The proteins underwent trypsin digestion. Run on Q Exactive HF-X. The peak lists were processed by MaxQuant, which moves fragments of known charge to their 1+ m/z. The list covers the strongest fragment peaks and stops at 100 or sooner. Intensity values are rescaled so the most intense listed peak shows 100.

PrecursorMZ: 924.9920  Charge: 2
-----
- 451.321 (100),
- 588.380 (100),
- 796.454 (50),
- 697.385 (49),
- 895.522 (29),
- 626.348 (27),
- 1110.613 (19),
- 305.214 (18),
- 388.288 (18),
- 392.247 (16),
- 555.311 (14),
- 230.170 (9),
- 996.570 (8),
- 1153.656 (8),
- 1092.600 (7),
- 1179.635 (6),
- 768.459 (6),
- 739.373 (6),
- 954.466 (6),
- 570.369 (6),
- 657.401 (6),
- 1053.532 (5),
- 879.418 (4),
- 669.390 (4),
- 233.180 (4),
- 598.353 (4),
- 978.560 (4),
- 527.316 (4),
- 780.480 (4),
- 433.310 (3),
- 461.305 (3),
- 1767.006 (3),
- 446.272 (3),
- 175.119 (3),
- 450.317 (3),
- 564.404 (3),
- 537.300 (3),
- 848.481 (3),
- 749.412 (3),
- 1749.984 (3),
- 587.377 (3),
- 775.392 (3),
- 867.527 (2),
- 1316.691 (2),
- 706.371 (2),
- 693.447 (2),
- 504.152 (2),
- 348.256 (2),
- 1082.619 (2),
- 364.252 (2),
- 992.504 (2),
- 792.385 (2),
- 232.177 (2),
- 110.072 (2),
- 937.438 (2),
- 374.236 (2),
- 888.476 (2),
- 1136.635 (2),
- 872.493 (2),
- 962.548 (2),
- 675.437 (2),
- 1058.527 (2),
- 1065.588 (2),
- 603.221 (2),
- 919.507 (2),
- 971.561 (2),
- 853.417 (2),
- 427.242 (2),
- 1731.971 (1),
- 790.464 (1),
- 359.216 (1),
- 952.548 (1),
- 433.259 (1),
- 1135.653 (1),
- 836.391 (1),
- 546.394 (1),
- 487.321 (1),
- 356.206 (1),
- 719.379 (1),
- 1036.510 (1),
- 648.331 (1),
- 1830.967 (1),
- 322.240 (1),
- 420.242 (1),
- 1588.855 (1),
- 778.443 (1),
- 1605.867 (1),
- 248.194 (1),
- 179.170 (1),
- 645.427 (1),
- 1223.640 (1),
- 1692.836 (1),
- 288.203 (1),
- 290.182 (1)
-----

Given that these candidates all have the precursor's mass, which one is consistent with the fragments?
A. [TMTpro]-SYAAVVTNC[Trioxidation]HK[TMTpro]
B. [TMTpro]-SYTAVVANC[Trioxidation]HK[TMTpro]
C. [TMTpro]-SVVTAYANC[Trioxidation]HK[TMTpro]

Select A ([TMTpro]-SYAAVVTNC[Trioxidation]HK[TMTpro]).

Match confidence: 0.90
Annotated peaks: 451.321 is y1 +K[TMTpro] | 588.380 is y2 +H | 739.373 is y3 +C[Trioxidation] | 853.417 is y4 +N | 954.466 is y5 +T | 1053.532 is y6 +V | 1223.640 is y8 +AV | 392.247 is b1 +[TMTpro]-S | 555.311 is b2 +Y | 626.348 is b3 +A | 697.385 is b4 +A | 796.454 is b5 +V | 895.522 is b6 +V | 996.570 is b7 +T | 1110.613 is b8 +N | 433.310 is y1-H2O | 570.369 is y2-H2O | 836.391 is y4-NH3 | 937.438 is y5-NH3 | 1036.510 is y6-NH3 | 537.300 is b2-H2O | 778.443 is b5-H2O | 978.560 is b7-H2O | 1092.600 is b8-H2O | 364.252 is a1 | 527.316 is a2 | 598.353 is a3 | 669.390 is a4 | 768.459 is a5 | 867.527 is a6 | 1082.619 is a8 | 504.152 is int TNC[Trioxidation]H | 110.072 is Imm-H | 305.214 is tag ion